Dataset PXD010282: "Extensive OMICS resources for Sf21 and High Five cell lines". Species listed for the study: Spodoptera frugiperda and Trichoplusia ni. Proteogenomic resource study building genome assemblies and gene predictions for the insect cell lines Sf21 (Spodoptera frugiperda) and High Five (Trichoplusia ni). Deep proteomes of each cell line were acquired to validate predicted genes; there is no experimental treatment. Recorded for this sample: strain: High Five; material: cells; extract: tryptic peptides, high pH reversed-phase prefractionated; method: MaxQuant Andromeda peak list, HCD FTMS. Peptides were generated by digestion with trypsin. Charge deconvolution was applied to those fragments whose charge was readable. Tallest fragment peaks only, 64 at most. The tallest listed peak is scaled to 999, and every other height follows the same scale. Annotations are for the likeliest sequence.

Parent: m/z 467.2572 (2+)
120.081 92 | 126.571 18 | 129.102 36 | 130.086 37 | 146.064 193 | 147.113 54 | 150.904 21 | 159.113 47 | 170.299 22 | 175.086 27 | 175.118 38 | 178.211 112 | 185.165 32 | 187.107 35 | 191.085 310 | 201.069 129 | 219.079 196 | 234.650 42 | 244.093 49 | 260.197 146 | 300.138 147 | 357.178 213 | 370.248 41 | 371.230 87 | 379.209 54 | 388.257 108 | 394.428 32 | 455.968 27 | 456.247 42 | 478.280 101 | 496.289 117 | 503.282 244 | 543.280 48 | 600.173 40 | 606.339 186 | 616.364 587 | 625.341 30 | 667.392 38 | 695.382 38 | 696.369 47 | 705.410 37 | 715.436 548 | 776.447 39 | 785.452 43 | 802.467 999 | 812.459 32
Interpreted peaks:
  147.11 y1 +K
  260.20 y2 +L
  388.26 y3 +Q
  503.28 y4 +D
  616.36 y5 +L
  715.44 y6 +V
  802.47 y7 +S
  219.08 b2 +MS
  129.10 y1-18
  130.09 y1-17
  370.25 y3-18
  371.23 y3-17
  201.07 b2-18
  300.14 b3-18
  191.09 a2
  159.11 int(SV-28)
  187.11 int(SV)
  244.09 int(DQ)
  357.18 int(LDQ)
  456.25 int(VLDQ)
Best hit: MSVLDQLK
Estimated confidence: very strong, 99%
Calculated mass: 932.5001 Da | Matched intensity: 73% | Backbone bonds with an ion: 7 of 7 | Source protein: Transaldolase (LOC113508324, A0A7E5X3X2) | Species: Trichoplusia ni | Observed mass: 932.500 Da | Order taken from the database: none